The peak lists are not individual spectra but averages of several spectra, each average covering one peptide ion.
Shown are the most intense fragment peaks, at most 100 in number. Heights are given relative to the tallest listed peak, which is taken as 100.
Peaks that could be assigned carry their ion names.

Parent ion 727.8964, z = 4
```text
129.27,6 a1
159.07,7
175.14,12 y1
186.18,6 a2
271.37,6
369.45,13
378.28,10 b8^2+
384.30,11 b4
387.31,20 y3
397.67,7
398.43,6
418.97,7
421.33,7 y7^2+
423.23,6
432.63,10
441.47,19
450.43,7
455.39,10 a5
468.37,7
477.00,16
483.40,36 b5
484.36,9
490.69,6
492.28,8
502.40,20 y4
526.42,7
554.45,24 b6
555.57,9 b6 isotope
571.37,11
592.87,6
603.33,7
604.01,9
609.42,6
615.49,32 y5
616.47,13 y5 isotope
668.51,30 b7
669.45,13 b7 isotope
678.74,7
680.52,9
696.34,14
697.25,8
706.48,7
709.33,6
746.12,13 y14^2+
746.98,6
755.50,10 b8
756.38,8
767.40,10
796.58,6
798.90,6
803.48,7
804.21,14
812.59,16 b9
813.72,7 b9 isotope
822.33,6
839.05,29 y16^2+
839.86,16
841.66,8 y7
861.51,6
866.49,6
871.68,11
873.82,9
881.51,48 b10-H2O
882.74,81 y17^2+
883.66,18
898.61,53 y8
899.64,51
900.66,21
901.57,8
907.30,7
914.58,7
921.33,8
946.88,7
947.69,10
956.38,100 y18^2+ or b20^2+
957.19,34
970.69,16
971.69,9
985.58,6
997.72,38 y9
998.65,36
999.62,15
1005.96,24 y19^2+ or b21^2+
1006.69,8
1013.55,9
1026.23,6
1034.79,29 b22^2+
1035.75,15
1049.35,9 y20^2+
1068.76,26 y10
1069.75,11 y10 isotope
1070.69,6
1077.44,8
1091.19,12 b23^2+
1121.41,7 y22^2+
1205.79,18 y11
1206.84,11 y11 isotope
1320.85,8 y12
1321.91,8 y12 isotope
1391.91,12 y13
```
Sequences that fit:
1) RGVAVANSGSVFSADVADHAVGLLIDVLR: firm, 99%
Mods: none | Chemical formula: C127H210N38O40 | Bond coverage: 21 of 28 | Order not shown by the fragments: R1-A4, S10-F12, A14-D15, V27-L28

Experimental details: The sample material stems from Zea mays. How were the ions fragmented? By HCD. Fragment m/z values are accurate only to about 0.5.